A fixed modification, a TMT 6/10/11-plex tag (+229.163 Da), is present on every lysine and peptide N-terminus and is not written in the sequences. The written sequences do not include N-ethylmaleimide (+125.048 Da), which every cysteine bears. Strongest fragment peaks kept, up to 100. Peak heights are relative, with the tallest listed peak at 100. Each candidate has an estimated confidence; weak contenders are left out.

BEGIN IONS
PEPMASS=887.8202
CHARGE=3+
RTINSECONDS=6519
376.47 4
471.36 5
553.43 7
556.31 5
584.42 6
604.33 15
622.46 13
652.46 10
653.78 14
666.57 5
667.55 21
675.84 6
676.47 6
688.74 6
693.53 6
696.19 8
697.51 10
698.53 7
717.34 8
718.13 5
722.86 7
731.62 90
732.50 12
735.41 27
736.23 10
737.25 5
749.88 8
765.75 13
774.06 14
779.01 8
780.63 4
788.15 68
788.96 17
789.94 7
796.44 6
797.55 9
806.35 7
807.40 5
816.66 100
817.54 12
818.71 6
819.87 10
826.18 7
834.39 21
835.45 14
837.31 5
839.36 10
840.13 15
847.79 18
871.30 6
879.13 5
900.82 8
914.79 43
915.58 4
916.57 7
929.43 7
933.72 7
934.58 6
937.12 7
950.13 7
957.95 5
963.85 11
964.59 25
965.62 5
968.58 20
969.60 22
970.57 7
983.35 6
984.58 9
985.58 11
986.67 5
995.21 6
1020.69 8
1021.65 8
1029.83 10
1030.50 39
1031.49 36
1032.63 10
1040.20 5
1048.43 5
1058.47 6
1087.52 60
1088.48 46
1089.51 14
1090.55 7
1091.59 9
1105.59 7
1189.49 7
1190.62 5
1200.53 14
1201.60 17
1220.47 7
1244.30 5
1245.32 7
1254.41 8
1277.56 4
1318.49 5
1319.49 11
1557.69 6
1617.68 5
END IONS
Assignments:
| m/z | ion |
|---|---|
| 604.33 | y2 |
| 735.41 | y3 |
| 834.39 | y4 |
| 1030.50 | y6 |
| 1087.52 | y7 |
| 1200.53 | y8 |
| 847.79 | y11^2 |
| 471.36 | b2 |
| 584.42 | b3 |
| 697.51 | b4 |
| 796.44 | b5 |
| 968.58 | b7 |
| 1105.59 | b8 |
| 553.43 | b8^2 |
| 667.55 | b9^2 |
| 731.62 | b10^2 |
| 788.15 | b11^2 |
| 816.66 | b12^2 |
| 914.79 | b14^2 |
| 963.85 | b15^2 |
| 1029.83 | b16^2 |
| 717.34 | y3-H2O |
| 556.31 | a3 |
| 779.01 | y10^2 or b11-H2O^2 |
| 736.23 | y3+i |
| 835.45 | y4+i |
| 1088.48 | y7+i |
Matches:
- QLILVGDHCQLGPVVMCK: confident
Modifications: only the fixed ones; Chemical formula: C113[13C]8H199N27[15N]2O31S3; Matched intensity: 52%; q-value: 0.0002; From protein: Regulator of nonsense transcripts 1 (Upf1, Q9EPU0); Protein positions: 662-679; Species: Mus musculus; Neutral mass: 2660.439 Da

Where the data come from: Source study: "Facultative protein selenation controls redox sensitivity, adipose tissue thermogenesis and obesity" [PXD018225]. Taxon: Mus musculus. Cleavage enzyme: trypsin. Instrument: LTQ Orbitrap Velos; fragmentation: CID. Fragment tolerance: 0.5 m/z.